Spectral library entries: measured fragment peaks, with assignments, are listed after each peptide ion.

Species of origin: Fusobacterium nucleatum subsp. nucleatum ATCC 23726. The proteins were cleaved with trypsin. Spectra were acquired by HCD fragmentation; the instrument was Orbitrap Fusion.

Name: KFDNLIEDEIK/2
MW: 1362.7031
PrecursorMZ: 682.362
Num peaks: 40
120.081 134 imm F
129.102 999 y(1)-H2O
130.086 314 y(1)-NH3
136.076 98
147.113 466 y(1)
173.453 98
228.134 76 int. NL
230.077 107 int. DN
231.149 146
235.144 84
245.077 128 int. ED
258.160 73 b(2)-H2O
260.197 344 y(2)
343.162 203 int. DNL
358.162 88 int. IED
371.229 141 y(3)-H2O
374.120 145 int. EDE
377.146 135 int. FDN
389.240 104 y(3)
391.198 161 b(3)
456.246 81 int. DNLI
460.219 98
462.236 87
487.204 141 int. IEDE
488.214 120 b(4)-NH3
490.230 112 int. FDNL
504.268 216 y(4)
590.331 81 a(5)
601.300 157 b(5)-NH3
615.301 72 y(5)-H2O
618.326 139 b(5)
633.310 250 y(5)
731.410 122 b(6)
746.395 247 y(6)
859.479 101 y(7)
973.521 129 y(8)
975.480 206 b(8)
1088.547 244 y(9)
1104.521 161 b(9)
1235.617 220 y(10)
Confidence: 0.99

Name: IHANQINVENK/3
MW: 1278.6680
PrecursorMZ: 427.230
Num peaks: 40
129.066 146
129.102 999 y(1)-H2O
130.086 251 y(1)-NH3
136.076 837
141.102 138
144.066 553
147.113 471 y(1)
166.061 275
175.119 212
186.124 489
189.087 485
209.104 159
214.119 200
226.119 231
228.135 206
234.124 195
244.129 133 y(2)-NH3
248.161 292
249.160 215
251.151 771 b(2)
261.156 435 y(2)
290.147 186
322.188 399 b(3)
345.177 170
350.212 158
362.204 392
372.189 373 y(3)-H2O
390.199 195 y(3)
436.231 303 b(4)
451.205 176 int. HANQ
453.258 443
475.288 423
487.336 155
543.290 236
547.263 160 b(5)-NH3
564.290 358 b(5)
602.364 212
603.311 218 y(5)
638.352 348
699.416 143
Confidence: 0.99

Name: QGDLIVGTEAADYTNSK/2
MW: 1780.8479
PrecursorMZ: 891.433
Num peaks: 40
147.113 127 y(1)
169.061 103 b(2)-NH3
173.450 174
186.087 147 b(2)
201.124 100
234.145 359 y(2)
283.104 438 b(3)-H2O
284.088 340 b(3)-NH3
286.140 275 int. GDL
301.115 999 b(3)
349.172 148
368.194 108
369.178 672
386.204 264 a(4)
396.189 361 b(4)-H2O
397.172 499 b(4)-NH3
399.225 116 int. GDLI
414.199 598 b(4)
449.236 174 y(4)
450.221 200
481.278 103
482.262 236
499.289 179 a(5)
509.273 167 b(5)-H2O
510.259 141 b(5)-NH3
527.284 120 b(5)
612.300 221 y(5)
613.286 334
727.328 133 y(6)
728.314 230
799.352 153
870.390 176
893.473 147
999.433 122
1139.491 127 y(11)-NH3
1156.514 251 y(11)
1157.503 560
1238.562 109 y(12)-NH3
1255.581 168 y(12)
1256.572 476
Confidence: 0.99